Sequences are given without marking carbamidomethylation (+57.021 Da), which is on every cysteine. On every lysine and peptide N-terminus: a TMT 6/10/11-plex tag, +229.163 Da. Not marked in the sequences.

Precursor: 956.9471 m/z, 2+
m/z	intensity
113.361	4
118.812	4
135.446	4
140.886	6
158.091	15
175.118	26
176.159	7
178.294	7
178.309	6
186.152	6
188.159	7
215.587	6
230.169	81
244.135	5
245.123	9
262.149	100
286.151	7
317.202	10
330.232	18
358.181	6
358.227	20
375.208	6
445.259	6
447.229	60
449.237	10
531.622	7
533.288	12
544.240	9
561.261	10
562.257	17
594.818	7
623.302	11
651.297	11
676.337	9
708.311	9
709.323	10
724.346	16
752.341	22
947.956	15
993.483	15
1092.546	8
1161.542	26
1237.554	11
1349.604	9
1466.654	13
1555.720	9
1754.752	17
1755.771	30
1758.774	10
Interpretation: SCSSTPSSGATVDSGQR [0.90]
Mods: only the fixed ones
Molecular formula: C71[13C]4H126N23[15N]O32S
Theoretical neutral mass: 1911.8795 Da
Precursor error: +0.1 ppm
Explained intensity: 46%
Cleavages seen: 7 of 16
Source protein: [F-actin]-monooxygenase MICAL3 (Mical3, Q8CJ19)
Residues: 1750-1766
Species: Mus musculus
Assignments: y1-NH3 at 158.091 | y1 at 175.118 | tag ion at 230.169 | y2-NH3 at 286.151 | b1 at 317.202 | y4 at 447.229 | a2 at 449.237 | y5-H2O at 544.240 | y5 at 562.257 | a4 at 623.302 | b4 at 651.297 | a5 at 724.346 | b5 at 752.341 | y12 at 1161.542 | y14 at 1349.604 | b13 at 1466.654

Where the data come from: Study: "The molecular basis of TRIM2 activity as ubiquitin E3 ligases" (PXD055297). Species in the dataset: Homo sapiens and Mus musculus. Proteins were proteolysed with trypsin. Spectra were acquired by HCD fragmentation.